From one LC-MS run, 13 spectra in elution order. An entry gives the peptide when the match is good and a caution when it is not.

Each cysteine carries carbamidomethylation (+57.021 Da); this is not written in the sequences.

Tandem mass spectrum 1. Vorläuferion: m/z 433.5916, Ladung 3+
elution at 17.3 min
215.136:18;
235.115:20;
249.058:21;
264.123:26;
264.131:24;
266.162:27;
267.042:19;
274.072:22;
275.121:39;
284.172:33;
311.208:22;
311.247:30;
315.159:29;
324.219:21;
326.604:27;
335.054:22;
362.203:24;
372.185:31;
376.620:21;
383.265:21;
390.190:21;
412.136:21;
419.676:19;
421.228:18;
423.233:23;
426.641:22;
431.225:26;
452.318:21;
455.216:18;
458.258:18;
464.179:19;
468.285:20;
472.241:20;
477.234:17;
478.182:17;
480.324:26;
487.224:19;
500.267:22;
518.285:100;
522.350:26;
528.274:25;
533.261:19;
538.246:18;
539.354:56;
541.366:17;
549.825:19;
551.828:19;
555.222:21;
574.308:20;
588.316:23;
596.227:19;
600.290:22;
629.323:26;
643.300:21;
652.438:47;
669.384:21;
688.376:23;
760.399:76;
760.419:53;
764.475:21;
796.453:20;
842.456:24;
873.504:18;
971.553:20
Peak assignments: 266.162 (y2-H2O), 284.172 (y2), 311.208 (b3-H2O), 315.159 (y5-H2O 2+), 421.228 (y3), 518.285 (y4), 539.354 (b5), 549.825 (y9 2+), 629.323 (y5-H2O), 652.438 (b6), 760.419 (y6), 873.504 (y7)
Putative peptide: SLKPLLEPHHK
Confidence: 99%
Modifications: none
Calculated mass: 1297.7507 Da
Precursor error: +1.8 ppm
Explained intensity: 27%
Cleavages seen: 7 of 10
Protein match: Shikimate dehydrogenase (SAMN05444388_105337, A0A1M5PDT7)

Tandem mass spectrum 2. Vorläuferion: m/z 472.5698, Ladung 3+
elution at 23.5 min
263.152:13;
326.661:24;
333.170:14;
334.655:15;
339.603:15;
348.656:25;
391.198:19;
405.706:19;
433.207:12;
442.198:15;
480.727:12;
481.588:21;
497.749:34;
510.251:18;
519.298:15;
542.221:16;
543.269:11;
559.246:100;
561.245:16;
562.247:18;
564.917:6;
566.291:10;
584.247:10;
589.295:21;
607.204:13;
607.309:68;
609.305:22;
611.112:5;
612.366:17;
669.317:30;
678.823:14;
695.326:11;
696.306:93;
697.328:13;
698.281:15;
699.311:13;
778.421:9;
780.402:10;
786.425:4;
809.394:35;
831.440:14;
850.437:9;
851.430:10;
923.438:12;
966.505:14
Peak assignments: 348.656 (b6 2+), 510.251 (y4), 542.221 (b5-NH3), 559.246 (b5), 589.295 (y5-H2O), 607.309 (y5), 696.306 (b6), 809.394 (b7)
Putative peptide: SAREDHLPSFEK
Confidence: 90%
Modifications: none
Calculated mass: 1414.6841 Da
Precursor error: +2.5 ppm
Explained intensity: 41%
Cleavages seen: 4 of 11
Protein match: Candidate beta-glycosidase Glycoside hydrolase family 3 (Fjoh_2042, A5FI94)

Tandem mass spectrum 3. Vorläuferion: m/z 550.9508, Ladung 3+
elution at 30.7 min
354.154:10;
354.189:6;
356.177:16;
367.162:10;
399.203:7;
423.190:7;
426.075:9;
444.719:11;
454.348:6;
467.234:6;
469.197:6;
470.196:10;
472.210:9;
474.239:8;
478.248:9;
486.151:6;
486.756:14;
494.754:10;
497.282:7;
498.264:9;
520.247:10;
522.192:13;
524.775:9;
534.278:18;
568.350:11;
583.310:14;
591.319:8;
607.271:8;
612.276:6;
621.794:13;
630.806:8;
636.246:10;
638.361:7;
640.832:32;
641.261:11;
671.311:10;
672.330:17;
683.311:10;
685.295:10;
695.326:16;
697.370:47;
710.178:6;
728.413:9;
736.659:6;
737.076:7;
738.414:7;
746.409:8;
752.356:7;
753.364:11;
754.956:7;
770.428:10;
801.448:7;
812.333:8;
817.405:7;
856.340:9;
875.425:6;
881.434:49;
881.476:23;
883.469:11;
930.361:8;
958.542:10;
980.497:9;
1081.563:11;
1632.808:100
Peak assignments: 469.197 (b4-NH3), 498.264 (y8 2+), 524.775 (y9-H2O 2+), 583.310 (y10 2+), 640.832 (y11 2+), 697.370 (y12 2+), 752.356 (b7-H2O), 881.476 (y7)
Putative peptide: QEIDVANYKDQTVK
Confidence: 90%
Modifications: none
Calculated mass: 1649.8261 Da
Precursor error: +2.7 ppm
Explained intensity: 18%
Cleavages seen: 5 of 13
Protein match: Outer membrane cobalamin receptor protein (SAMN05444388_102490, A0A1M5JE59)

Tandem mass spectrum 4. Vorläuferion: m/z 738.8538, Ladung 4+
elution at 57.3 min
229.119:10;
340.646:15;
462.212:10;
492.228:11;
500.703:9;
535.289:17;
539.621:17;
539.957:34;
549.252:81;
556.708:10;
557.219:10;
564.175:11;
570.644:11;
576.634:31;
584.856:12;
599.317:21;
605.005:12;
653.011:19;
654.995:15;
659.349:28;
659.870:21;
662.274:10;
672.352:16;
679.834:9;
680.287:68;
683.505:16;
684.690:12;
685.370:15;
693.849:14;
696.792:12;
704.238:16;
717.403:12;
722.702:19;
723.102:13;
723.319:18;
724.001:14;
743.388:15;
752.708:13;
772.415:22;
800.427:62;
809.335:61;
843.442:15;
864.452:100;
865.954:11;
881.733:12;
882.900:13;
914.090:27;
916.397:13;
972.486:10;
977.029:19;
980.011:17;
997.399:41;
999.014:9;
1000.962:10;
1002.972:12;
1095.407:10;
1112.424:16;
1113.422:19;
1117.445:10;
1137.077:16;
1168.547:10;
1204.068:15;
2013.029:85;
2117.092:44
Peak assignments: 229.119 (int ID), 340.646 (y6 2+), 462.212 (y4), 549.252 (y5), 556.708 (y10 2+), 576.634 (b15 3+), 659.349 (b11 2+), 662.274 (y6-H2O), 680.287 (y6), 696.792 (y13-H2O 2+), 800.427 (b14 2+), 809.335 (y7), 864.452 (b15 2+), 997.399 (y9), 1095.407 (y10-NH3), 1112.424 (y10), 1113.422 (y10 isotope), 1137.077 (b20 2+), 2013.029 (b18)
Putative peptide: TIDAHHYLRPIPQGQLDGMEMSADEK
Confidence: 90%
Modifications: none
Calculated mass: 2951.3906 Da
Precursor error: -1.5 ppm
Explained intensity: 50%
Cleavages seen: 10 of 25
Protein match: Starch-binding associating with outer membrane (SAMN05444388_11738, A0A1M5VFK1)

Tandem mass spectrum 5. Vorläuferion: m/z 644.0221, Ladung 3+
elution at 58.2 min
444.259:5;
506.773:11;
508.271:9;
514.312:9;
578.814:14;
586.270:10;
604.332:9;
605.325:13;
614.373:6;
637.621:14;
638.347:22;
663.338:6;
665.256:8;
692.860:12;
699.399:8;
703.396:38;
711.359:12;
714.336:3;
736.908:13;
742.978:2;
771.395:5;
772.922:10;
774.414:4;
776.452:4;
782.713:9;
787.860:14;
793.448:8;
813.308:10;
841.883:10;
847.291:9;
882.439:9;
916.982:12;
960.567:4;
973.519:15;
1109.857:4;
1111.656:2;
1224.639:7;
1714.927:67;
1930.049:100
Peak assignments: 444.259 (y8 2+), 578.814 (b11 2+), 604.332 (y5), 605.325 (b12-H2O 2+), 638.347 (p-NH3 3+), 699.399 (y13-H2O 2+), 703.396 (y6), 736.908 (y14 2+), 793.448 (y15 2+), 1714.927 (y16), 1930.049 (p)
Putative peptide: SKELGEKAEALAVELTNK
Confidence: 90%
Modifications: none
Calculated mass: 1929.0419 Da
Precursor error: +1.3 ppm
Explained intensity: 57%
Cleavages seen: 7 of 17

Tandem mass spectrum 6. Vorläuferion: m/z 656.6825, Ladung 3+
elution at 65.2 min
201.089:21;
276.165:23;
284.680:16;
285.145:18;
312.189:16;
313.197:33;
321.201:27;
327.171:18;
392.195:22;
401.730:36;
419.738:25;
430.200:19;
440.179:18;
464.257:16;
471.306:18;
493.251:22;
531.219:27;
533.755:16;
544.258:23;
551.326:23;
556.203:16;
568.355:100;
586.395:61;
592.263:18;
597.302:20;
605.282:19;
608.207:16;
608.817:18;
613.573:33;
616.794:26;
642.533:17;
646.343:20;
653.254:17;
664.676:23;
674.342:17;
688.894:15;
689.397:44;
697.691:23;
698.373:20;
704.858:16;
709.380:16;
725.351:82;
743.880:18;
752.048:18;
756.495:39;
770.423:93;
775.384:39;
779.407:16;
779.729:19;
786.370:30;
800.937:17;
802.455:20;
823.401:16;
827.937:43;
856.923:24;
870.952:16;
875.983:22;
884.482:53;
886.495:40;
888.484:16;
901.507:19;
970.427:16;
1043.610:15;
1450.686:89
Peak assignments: 201.089 (b2), 586.395 (y5), 592.263 (b5), 688.894 (y13 2+), 756.495 (y7), 770.423 (y14 2+), 827.937 (y15 2+), 884.482 (y16 2+), 1043.610 (y10)
Putative peptide: AEIDYSFVTGEAVPITKK
Confidence: 90%
Modifications: none
Calculated mass: 1967.0252 Da
Precursor error: +0.3 ppm
Explained intensity: 21%
Cleavages seen: 7 of 17
Protein match: Cu+-exporting ATPase (SAMN05444388_105279, A0A1M5P983)

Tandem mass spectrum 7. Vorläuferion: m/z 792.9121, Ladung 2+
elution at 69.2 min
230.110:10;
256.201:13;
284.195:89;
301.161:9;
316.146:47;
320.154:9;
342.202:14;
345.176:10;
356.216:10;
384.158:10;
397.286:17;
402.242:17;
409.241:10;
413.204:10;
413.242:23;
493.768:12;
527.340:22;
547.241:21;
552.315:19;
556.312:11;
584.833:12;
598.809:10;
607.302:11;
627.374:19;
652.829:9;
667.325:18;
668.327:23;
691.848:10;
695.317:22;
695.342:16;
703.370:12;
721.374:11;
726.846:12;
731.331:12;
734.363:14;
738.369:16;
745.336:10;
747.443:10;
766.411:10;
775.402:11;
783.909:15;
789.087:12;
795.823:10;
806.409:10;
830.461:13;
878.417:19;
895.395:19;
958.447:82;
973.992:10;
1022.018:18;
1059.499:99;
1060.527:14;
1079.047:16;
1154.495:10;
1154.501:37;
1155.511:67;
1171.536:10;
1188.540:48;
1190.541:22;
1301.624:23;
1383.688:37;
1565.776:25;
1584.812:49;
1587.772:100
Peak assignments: 256.201 (a3), 284.195 (b3), 342.202 (int VLE), 397.286 (b4), 413.242 (int AVLE), 627.374 (b6), 667.325 (y5), 691.848 (y12-H2O 2+), 738.369 (y6), 783.909 (p-H2O 2+), 958.447 (y8), 1059.499 (y9), 1171.536 (y10-NH3), 1188.540 (y10), 1301.624 (y11), 1383.688 (y12-NH3), 1584.812 (p)
Putative peptide: IAVLETGYADYLEK
Confidence: 90%
Modifications: none
Calculated mass: 1583.8083 Da
Precursor error: +0.9 ppm
Explained intensity: 41%
Cleavages seen: 6 of 13

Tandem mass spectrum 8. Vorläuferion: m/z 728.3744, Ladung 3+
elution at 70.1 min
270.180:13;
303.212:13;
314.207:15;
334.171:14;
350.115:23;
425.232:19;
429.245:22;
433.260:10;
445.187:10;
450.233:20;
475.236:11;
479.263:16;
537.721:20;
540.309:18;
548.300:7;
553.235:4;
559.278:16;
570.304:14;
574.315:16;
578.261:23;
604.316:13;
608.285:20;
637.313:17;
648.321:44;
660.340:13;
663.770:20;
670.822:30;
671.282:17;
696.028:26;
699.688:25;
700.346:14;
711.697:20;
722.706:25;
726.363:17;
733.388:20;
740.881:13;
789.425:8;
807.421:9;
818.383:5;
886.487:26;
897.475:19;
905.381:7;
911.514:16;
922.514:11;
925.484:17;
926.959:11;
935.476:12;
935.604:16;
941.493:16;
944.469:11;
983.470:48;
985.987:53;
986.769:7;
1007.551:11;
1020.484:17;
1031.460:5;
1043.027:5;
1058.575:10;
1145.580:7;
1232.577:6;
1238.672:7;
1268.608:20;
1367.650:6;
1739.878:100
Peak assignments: 303.212 (y2), 314.207 (b3), 425.232 (b4-H2O), 540.309 (b5), 722.706 (p-NH3 3+), 733.388 (y6), 740.881 (y13 2+), 926.959 (y16-NH3 2+), 935.476 (y16 2+), 983.470 (y8), 985.987 (y17 2+), 1268.608 (y11)
Putative peptide: VLTEPYLVDAVSYTEAEKR
Confidence: 90%
Modifications: none
Calculated mass: 2182.1158 Da
Precursor error: -6.6 ppm
Explained intensity: 24%
Cleavages seen: 8 of 18
Protein match: DUF4494 domain-containing protein (SAMN05444388_10114, A0A1M5FMG6)

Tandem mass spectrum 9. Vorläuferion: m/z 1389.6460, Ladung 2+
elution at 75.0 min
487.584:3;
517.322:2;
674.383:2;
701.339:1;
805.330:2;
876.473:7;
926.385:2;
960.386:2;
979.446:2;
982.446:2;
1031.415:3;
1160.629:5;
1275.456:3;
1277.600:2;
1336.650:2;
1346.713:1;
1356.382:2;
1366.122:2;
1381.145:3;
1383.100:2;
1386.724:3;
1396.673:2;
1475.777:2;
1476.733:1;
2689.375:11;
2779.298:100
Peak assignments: 674.383 (y6), 876.473 (y8), 1160.629 (y11), 1346.713 (y12), 1381.145 (p-NH3 2+)
Putative peptide: NNNCLLQMGGSDQWGNITTGTELVR
Confidence: 60%

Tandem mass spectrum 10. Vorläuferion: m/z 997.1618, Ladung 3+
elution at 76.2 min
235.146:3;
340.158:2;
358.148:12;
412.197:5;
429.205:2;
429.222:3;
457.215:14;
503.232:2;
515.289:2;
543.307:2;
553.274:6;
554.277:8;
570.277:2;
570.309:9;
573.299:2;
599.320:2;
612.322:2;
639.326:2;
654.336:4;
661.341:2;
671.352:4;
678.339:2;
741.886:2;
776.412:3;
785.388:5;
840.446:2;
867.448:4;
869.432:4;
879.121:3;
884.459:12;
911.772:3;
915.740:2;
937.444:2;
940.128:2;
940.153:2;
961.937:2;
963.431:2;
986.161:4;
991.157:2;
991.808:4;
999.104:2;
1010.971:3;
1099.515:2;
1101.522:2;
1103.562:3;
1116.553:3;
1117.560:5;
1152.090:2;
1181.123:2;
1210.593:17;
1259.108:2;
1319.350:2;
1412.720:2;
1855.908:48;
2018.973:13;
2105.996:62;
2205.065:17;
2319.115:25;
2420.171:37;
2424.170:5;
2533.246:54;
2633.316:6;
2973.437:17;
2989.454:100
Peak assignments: 358.148 (b3), 429.222 (a4), 457.215 (b4), 515.289 (y5-H2O), 553.274 (b5-NH3), 570.309 (b5), 612.322 (y11 2+), 654.336 (b6-NH3), 671.352 (b6), 741.886 (y13-NH3 2+), 785.388 (b7), 867.448 (b8-NH3), 884.459 (b8), 991.157 (p-H2O 3+), 1116.553 (b10-H2O), 1210.593 (y22 2+), 1855.908 (y17), 2018.973 (y18), 2105.996 (y19), 2205.065 (y20), 2319.115 (y21), 2420.171 (y22), 2533.246 (y23), 2989.454 (p)
Putative peptide: GNWVLTNVSYPGSDYIKVNSFDLADSK
Confidence: 90%
Modifications: none
Calculated mass: 2988.4505 Da
Precursor error: +4.4 ppm
Explained intensity: 78%
Cleavages seen: 9 of 26
Protein match: Lipocalin-like domain-containing protein (SAMN05444388_103242, A0A1M5KWN4)

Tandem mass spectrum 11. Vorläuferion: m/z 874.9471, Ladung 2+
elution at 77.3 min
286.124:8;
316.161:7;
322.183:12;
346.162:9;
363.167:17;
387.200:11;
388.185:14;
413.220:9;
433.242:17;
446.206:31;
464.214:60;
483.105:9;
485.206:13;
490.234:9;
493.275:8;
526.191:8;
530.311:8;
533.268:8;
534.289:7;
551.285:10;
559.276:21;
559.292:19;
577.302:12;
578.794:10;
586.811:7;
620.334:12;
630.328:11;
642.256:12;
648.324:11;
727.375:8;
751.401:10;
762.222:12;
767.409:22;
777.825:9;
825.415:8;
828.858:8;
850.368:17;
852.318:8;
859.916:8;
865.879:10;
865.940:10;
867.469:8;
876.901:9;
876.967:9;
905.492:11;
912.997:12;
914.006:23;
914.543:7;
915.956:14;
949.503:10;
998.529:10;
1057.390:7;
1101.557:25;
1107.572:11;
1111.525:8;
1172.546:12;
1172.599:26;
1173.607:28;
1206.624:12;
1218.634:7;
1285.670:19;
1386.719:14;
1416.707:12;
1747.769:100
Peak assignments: 363.167 (b3), 446.206 (b4-H2O), 464.214 (b4), 551.285 (y9 2+), 559.292 (b5-H2O), 577.302 (b5), 586.811 (y10 2+), 630.328 (b6-H2O), 648.324 (b6), 727.375 (b7-H2O), 767.409 (y13 2+), 865.940 (p-H2O 2+), 1101.557 (y9), 1172.599 (y10), 1173.607 (y10 isotope), 1285.670 (y11), 1386.719 (y12)
Putative peptide: NTFTIAPNDWDTILK
Confidence: 90%
Modifications: none
Calculated mass: 1747.8781 Da
Precursor error: +0.9 ppm
Explained intensity: 36%
Cleavages seen: 5 of 14
Protein match: Microbial-type PARG catalytic domain-containing protein (Fjoh_0754, A5FLY2)

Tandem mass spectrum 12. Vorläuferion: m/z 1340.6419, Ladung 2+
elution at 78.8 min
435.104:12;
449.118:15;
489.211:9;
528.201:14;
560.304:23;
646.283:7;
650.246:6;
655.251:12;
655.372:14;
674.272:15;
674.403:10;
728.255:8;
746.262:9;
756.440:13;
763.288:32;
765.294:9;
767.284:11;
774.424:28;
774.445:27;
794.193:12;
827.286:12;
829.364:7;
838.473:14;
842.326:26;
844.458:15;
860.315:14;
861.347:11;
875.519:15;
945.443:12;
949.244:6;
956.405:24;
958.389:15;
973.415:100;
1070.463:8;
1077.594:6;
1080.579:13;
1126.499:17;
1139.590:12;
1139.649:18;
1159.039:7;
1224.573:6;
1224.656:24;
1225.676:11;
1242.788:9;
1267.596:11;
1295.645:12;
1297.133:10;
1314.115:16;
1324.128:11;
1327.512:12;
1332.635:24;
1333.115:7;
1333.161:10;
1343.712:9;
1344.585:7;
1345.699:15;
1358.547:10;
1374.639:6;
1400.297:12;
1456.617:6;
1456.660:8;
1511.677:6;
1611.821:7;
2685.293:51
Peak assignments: 489.211 (b4), 560.304 (y5), 655.372 (y6-H2O), 746.262 (b6-NH3), 756.440 (y7-H2O), 763.288 (b6), 774.445 (y7), 842.326 (b7-H2O), 956.405 (b8-NH3), 973.415 (b8), 1070.463 (b9), 1077.594 (y10), 1224.656 (y11), 1456.617 (b13)
Putative peptide: LSQCCNPIPGDDVFGFVTINEGIK
Confidence: 90%
Modifications: only the fixed ones
Calculated mass: 2679.2673 Da
Precursor error: +0.7 ppm
Explained intensity: 34%
Cleavages seen: 8 of 23

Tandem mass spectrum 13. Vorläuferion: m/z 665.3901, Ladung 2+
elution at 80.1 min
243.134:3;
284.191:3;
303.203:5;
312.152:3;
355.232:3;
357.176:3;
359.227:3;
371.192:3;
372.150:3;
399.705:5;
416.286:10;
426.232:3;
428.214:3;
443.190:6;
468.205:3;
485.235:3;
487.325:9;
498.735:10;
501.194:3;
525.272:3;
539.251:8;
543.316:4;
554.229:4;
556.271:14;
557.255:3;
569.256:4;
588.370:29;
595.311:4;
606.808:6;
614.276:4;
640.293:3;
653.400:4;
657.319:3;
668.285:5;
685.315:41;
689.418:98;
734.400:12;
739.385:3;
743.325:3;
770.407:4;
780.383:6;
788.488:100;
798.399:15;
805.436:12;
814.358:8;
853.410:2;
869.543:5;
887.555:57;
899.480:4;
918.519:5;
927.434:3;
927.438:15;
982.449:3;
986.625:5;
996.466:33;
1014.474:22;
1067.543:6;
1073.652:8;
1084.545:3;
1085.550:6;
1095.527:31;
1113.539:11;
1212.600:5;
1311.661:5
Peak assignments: 284.191 (b3), 734.400 (y6), 788.488 (b8-H2O), 805.436 (y7), 918.519 (y8)
Putative peptide: GIIQIAPLAFMR
Confidence: 90%
Modifications: none
Calculated mass: 1328.7639 Da
Precursor error: +1.3 ppm
Explained intensity: 18%
Cleavages seen: 4 of 11

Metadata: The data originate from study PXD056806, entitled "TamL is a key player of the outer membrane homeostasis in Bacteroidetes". In terms of species, the sample is from Flavobacterium johnsoniae. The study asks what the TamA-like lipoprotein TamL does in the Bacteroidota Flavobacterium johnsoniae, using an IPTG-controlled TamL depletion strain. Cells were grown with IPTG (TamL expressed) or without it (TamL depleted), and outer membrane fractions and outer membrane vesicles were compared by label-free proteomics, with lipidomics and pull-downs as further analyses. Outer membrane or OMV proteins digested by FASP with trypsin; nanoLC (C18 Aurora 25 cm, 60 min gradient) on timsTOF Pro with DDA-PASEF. Sample details: medium: CYE medium. Cleaved with trypsin. Recorded on timsTOF Pro.